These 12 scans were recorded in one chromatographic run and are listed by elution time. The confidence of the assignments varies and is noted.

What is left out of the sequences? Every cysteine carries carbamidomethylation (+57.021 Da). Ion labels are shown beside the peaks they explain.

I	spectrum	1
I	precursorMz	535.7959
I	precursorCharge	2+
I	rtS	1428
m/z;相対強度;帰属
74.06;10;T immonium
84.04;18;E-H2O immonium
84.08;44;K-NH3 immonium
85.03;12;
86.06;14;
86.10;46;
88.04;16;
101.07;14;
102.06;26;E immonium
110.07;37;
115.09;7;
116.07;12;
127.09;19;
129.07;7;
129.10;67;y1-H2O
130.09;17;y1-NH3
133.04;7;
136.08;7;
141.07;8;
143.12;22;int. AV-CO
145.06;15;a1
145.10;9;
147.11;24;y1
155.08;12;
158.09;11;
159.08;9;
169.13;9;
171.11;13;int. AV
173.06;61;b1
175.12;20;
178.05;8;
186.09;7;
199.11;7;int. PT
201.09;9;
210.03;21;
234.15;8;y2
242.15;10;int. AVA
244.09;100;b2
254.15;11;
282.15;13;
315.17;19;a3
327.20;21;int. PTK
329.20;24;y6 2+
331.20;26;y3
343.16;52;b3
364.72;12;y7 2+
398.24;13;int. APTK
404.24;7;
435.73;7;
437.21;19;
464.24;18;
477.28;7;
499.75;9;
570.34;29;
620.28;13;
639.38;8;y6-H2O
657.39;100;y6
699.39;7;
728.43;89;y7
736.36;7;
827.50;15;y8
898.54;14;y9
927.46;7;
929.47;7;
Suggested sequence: (+43.01)-EAVAPTKPSK
Estimated confidence: very strong
Matched intensity: 63%

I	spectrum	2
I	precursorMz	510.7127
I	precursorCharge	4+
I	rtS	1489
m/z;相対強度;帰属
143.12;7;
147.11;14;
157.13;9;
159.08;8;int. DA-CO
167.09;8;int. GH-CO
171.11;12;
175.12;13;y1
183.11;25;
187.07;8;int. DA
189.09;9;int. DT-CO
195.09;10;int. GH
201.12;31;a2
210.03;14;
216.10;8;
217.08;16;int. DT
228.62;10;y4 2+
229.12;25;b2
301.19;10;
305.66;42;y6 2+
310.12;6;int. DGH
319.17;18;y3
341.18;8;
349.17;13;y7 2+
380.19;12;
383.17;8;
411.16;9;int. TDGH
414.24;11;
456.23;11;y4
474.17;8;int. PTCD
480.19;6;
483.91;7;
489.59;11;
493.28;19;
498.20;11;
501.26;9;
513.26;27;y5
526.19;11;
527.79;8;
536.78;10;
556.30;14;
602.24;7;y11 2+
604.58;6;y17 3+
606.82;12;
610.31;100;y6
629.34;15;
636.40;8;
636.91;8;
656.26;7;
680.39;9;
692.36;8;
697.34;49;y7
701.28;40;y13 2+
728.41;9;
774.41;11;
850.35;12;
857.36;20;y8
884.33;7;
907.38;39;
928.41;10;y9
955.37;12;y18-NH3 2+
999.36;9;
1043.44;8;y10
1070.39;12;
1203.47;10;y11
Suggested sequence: LDTDGHPTCDACSPGHSGR
Estimated confidence: very strong
Matched intensity: 57%

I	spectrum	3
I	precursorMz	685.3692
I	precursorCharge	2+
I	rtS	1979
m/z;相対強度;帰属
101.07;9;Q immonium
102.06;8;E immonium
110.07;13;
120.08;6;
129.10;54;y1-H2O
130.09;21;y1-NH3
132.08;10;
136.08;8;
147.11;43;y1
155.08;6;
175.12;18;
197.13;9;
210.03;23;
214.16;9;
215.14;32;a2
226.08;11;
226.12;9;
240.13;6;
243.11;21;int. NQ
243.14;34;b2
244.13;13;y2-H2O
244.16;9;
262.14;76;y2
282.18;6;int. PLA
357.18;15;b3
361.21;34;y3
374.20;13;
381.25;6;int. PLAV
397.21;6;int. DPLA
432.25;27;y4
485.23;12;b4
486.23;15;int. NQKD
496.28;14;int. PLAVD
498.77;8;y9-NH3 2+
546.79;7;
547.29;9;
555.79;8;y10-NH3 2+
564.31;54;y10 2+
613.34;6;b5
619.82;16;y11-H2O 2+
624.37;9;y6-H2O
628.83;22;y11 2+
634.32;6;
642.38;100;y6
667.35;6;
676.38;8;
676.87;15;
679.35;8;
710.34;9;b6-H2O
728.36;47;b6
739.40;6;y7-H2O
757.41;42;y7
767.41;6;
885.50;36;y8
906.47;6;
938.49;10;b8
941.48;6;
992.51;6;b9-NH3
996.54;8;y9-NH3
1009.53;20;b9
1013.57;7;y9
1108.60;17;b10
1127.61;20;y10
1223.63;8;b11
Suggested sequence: LENQKDPLAVDK
Estimated confidence: very strong
Matched intensity: 80%

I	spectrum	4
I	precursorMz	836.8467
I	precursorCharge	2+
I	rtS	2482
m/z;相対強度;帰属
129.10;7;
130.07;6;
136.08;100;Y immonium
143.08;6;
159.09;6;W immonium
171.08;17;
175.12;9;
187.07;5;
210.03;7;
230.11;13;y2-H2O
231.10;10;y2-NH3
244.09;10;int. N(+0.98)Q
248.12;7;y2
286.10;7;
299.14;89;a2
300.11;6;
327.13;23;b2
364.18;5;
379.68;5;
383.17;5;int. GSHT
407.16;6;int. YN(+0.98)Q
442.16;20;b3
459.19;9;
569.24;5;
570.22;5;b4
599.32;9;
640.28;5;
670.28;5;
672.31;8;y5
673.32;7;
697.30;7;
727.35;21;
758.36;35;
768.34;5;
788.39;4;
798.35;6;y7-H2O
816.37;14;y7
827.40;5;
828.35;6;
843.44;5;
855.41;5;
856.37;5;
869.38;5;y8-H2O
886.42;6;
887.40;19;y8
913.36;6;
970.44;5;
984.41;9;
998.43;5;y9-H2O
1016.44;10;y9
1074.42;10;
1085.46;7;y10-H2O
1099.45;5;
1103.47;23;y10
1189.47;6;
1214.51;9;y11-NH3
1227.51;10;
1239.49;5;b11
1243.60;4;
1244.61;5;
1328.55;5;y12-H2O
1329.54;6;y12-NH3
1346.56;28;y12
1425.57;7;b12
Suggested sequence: YYN(+0.98)QSEAGSHTWQT
Estimated confidence: very strong
Matched intensity: 61%

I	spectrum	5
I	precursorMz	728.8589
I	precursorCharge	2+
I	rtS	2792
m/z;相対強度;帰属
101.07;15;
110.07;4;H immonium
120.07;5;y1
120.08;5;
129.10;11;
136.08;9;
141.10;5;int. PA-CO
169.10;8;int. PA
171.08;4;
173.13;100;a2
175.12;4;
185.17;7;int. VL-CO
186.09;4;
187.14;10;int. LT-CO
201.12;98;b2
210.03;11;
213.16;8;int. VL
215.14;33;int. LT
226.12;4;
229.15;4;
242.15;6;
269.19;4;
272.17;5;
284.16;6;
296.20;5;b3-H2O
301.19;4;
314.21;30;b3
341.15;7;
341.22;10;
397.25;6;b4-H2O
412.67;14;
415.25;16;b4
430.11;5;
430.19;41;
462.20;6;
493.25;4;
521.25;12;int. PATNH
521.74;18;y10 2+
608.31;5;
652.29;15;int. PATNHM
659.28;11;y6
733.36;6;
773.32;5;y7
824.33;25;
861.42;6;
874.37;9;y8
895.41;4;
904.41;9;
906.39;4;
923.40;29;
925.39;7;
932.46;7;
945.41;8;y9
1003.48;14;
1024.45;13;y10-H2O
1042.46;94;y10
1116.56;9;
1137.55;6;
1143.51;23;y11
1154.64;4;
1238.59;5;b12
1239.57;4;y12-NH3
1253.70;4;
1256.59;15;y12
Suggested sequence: TVLTPATNHMGN(+0.98)VT
Estimated confidence: strong
Lower-ranked matches: TVLTPATN(+0.98)HMGNVT - very weak
The site of the modification is ambiguous.
Matched intensity: 64%

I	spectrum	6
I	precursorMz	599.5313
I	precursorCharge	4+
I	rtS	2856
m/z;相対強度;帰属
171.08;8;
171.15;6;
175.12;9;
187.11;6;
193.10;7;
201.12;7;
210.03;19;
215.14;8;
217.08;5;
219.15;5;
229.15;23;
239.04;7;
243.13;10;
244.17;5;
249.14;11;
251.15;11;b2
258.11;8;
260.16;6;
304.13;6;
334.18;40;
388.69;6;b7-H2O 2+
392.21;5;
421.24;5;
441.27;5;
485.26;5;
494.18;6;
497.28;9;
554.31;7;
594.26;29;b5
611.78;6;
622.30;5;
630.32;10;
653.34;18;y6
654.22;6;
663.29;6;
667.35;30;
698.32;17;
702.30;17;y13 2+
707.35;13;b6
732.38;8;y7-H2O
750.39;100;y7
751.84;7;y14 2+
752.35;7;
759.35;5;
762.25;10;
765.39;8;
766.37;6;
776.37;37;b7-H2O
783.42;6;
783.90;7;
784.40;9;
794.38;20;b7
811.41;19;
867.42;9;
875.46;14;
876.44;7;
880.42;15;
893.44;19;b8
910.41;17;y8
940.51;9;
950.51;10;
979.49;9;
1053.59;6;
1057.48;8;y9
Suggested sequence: LHNNN(+0.98)ISVVGSSDFCPPGHNTK
Estimated confidence: very weak
Lower-ranked matches: LHNN(+0.98)NISVVGSSDFCPPGHNTK - very weak; LHN(+0.98)NNISVVGSSDFCPPGHNTK - very weak
The site of the modification is ambiguous.

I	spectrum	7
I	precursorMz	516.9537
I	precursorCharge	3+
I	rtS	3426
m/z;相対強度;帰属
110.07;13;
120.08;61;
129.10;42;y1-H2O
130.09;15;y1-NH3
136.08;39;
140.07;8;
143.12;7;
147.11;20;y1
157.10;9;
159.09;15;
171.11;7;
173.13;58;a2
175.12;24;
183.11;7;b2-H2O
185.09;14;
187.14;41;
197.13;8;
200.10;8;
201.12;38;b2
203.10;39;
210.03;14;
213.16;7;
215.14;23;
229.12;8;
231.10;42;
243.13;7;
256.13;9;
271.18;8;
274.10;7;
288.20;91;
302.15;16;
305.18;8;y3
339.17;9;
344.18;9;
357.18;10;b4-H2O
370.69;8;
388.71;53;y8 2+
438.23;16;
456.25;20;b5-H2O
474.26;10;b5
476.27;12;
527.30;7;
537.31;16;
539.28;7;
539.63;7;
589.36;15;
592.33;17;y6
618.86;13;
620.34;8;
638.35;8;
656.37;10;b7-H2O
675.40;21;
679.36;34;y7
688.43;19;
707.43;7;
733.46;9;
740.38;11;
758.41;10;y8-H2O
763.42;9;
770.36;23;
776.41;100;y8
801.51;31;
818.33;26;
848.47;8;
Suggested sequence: SLSSVVTVPSSSLGTK
Estimated confidence: strong
Matched intensity: 36%

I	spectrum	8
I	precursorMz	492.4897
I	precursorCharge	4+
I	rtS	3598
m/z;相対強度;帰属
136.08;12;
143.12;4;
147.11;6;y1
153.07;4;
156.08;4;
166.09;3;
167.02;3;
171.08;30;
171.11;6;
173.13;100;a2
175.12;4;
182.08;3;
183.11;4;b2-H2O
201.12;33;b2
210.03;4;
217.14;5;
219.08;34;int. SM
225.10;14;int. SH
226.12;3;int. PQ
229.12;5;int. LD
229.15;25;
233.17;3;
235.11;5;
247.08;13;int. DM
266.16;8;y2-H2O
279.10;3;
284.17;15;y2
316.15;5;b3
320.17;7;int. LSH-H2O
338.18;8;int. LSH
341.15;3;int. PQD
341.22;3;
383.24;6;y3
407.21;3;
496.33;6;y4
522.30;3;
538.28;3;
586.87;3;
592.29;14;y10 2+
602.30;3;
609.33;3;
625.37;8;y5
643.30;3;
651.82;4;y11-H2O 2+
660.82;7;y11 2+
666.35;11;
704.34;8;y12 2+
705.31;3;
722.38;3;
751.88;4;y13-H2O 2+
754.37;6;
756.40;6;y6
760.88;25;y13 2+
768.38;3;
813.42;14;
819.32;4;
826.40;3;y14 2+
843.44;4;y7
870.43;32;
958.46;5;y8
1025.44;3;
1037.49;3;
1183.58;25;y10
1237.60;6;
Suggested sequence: SLDMLSHPQDSMELVHK
Estimated confidence: very strong
Matched intensity: 62%

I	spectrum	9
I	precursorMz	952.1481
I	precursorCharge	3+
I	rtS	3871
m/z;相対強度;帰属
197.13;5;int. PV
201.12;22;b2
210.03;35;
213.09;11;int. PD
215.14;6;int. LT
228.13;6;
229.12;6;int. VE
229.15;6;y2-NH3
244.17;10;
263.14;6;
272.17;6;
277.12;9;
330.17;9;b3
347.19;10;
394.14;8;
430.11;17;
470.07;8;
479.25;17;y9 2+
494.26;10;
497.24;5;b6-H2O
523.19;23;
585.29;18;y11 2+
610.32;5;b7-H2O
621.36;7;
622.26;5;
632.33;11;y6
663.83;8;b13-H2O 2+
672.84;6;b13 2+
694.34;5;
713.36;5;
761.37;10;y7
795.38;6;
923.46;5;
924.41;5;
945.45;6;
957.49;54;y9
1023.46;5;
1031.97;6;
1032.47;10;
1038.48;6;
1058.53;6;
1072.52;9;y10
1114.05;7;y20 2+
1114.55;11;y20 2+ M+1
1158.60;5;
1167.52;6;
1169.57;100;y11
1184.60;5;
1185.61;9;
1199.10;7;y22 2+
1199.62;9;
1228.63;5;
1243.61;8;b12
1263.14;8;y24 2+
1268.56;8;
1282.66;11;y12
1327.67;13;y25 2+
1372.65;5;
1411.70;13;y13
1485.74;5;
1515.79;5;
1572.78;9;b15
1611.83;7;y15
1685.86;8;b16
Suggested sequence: TVEGAGLTEEQKTVEIPDPVEAGEEVK
Estimated confidence: very strong
Matched intensity: 59%

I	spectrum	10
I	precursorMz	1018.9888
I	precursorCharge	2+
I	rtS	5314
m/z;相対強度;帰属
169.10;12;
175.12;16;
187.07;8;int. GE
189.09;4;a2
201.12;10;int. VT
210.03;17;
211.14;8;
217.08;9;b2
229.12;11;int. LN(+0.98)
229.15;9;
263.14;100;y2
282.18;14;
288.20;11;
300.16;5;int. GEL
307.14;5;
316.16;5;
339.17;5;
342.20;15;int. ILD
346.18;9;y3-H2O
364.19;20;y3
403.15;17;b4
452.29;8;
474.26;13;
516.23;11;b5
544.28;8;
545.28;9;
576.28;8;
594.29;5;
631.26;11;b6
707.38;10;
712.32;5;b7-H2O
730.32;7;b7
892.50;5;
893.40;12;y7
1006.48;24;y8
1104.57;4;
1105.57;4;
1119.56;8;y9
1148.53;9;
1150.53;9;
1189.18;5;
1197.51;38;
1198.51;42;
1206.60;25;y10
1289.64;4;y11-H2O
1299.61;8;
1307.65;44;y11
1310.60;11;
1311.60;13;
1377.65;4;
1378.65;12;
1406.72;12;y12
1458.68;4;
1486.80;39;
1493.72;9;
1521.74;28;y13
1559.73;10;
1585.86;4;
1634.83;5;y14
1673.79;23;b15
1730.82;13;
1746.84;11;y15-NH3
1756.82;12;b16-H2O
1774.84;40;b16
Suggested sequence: DTGELN(+0.98)VTSILDREETPF
Estimated confidence: very strong
Matched intensity: 55%

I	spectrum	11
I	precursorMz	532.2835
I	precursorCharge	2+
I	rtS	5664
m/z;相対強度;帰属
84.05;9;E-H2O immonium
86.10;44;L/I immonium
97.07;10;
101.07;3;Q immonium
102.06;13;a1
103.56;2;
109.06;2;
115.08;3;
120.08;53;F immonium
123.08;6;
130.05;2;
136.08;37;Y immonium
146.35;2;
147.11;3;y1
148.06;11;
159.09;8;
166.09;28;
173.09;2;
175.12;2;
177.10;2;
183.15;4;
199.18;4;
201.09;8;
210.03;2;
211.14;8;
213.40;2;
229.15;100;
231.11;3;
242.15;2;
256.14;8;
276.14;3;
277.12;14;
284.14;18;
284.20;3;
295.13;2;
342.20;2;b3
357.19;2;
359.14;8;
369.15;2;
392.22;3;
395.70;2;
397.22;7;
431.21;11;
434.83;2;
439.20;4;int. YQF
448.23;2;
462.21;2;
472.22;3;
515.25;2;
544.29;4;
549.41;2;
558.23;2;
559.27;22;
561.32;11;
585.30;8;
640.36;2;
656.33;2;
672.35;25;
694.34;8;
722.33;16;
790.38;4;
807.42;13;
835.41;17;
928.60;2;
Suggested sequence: EVLYQFHK
Estimated confidence: very weak

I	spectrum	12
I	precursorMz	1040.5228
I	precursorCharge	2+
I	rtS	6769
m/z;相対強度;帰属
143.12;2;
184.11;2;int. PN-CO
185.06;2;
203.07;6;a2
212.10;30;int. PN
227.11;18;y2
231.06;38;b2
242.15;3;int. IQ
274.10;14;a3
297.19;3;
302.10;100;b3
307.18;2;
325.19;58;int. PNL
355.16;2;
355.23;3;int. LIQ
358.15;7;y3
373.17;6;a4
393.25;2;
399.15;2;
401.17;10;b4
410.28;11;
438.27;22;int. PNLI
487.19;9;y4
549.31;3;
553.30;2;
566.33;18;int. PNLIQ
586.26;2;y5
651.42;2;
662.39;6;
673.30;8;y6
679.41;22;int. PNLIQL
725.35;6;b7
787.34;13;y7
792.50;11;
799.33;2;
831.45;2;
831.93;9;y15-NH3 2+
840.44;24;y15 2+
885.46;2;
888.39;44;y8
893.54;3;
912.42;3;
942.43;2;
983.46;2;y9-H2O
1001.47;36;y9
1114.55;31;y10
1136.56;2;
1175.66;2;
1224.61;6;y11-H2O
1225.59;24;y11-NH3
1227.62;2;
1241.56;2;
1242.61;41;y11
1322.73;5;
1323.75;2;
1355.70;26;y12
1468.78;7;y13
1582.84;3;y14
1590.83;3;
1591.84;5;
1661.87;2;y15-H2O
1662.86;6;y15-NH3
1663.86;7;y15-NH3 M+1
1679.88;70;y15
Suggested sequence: DDAVPNLIQLITNSVEMHA
Estimated confidence: very strong
Matched intensity: 89%

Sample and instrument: The origin of the sample is Homo sapiens. Sample details: material: lung tissue; clinical group: lung adenocarcinoma tumor; method: nanoLC-MS/MS, Q Exactive Plus, data-dependent, label-free. MS2 fragmentation method: HCD.